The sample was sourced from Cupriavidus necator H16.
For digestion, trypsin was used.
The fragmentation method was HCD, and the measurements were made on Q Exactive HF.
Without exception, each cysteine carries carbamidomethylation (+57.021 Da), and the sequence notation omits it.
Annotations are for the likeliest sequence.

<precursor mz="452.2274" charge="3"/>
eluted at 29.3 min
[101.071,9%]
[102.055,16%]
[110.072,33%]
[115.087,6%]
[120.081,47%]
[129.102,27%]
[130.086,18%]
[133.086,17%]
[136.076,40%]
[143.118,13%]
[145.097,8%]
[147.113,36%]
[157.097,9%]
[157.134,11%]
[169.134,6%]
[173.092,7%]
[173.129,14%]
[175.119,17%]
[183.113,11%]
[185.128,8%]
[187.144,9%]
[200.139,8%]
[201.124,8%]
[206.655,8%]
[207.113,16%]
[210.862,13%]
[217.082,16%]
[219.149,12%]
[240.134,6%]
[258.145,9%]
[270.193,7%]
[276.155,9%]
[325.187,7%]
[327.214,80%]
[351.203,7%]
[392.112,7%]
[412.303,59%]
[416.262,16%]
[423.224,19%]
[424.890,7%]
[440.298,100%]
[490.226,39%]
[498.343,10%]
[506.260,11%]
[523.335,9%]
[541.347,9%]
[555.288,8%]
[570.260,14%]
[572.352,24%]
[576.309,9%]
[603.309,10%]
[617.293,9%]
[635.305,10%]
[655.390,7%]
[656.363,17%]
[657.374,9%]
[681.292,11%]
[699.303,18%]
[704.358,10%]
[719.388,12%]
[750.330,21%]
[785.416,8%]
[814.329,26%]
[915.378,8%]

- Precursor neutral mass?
  The expression (m/z − 1.00728) × 3 evaluates to 1353.660 Da.

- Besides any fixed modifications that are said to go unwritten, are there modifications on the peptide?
  Yes, the following: oxidation on M8.

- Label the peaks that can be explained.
  102.055 -> imm. E, 120.081 -> imm. F, 129.102 -> y(1)-H2O, 130.086 -> y(1)-NH3, 147.113 -> y(1), 217.082 -> int(TD), 258.145 -> y(2)-H2O, 270.193 -> b(2), 276.155 -> y(2), 327.214 -> b(3), 392.112 -> int(DEM(ox)), 412.303 -> a(4), 423.224 -> y(3), 440.298 -> b(4), 506.260 -> y(4)-CH4SO, 523.335 -> b(5)-H2O, 541.347 -> b(5), 570.260 -> y(4), 635.305 -> y(5)-CH4SO, 681.292 -> y(5)-H2O, 699.303 -> y(5), 750.330 -> y(6)-CH4SO, 785.416 -> b(7), 814.329 -> y(6), 915.378 -> y(7)

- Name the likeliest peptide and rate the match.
  * RLGITDEM(ox)FEK | 0.99

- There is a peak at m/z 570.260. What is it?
  The peak at m/z 570.260 belongs to y(4), i.e. the last 4 residues (MFEK), charge 1+.

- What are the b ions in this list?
  b2, b3, b4, b5 and b7.

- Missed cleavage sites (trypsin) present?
  The peptide has 1, after R1.